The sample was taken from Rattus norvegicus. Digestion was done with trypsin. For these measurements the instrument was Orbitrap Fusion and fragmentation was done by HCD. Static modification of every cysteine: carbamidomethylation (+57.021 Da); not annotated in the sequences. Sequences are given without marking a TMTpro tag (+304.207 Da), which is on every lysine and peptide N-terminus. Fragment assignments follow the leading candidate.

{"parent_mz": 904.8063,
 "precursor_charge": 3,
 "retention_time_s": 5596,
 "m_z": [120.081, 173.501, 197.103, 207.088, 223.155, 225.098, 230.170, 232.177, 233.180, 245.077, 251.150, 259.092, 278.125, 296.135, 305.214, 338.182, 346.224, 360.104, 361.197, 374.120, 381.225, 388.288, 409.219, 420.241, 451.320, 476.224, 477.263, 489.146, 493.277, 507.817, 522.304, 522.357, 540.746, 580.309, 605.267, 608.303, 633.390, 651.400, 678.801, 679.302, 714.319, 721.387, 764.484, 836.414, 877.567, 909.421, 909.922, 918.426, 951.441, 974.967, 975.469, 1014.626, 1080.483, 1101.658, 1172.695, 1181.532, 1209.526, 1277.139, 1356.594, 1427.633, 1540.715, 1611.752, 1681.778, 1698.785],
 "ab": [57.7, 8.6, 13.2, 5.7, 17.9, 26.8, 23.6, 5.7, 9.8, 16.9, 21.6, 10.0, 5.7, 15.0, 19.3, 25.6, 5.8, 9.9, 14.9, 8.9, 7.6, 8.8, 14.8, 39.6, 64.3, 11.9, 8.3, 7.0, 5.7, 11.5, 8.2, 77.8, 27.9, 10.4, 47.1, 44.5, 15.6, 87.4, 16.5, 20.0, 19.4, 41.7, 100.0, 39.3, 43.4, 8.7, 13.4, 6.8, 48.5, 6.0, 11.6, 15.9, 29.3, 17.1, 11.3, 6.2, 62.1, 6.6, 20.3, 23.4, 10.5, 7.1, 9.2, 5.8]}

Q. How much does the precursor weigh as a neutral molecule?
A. M = (m/z − 1.00728) × 3 = 2711.397 Da.

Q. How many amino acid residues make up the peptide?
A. 19 residues.

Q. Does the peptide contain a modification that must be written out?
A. Modifications to report: none.

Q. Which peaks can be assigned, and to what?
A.
mz,ion
451.320,y1 +K
522.357,y2 +A
651.400,y3 +E
764.484,y4 +I
877.567,y5 +L
1014.626,y6 +H
507.817,y6++
1101.658,y7 +S
1172.695,y8 +A
420.241,b1 +D
477.263,b2 +G
608.303,b3 +M
721.387,b4 +L
836.414,b5 +D
951.441,b6 +D
1080.483,b7 +E
1209.526,b8 +E
1356.594,b9 +F
1427.633,b10 +A
1540.715,b11 +L
1611.752,b12 +A
1698.785,b13 +S
918.426,b14++ +H
974.967,b15++ +L
633.390,y3-H2O
909.421,b14-H2O++
580.309,a3
1181.532,a8
197.103,int(SH-CO)
207.088,int(SH-H2O)
223.155,int(HL-CO)
225.098,int(SH)
245.077,int(DE)
251.150,int(HL)
259.092,int(EE)
278.125,int(ASH-H2O)
296.135,int(ASH)
338.182,int(SHL)
360.104,int(DDE)
374.120,int(DEE)
409.219,int(LASH)
489.146,int(DDEE)
493.277,int(HLIE)
120.081,imm. F
305.214,intact tag
909.922,b14-H2O++ M+1
975.469,b15++ M+1

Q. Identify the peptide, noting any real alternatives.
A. DGMLDDEEFALASHLIEAK 99%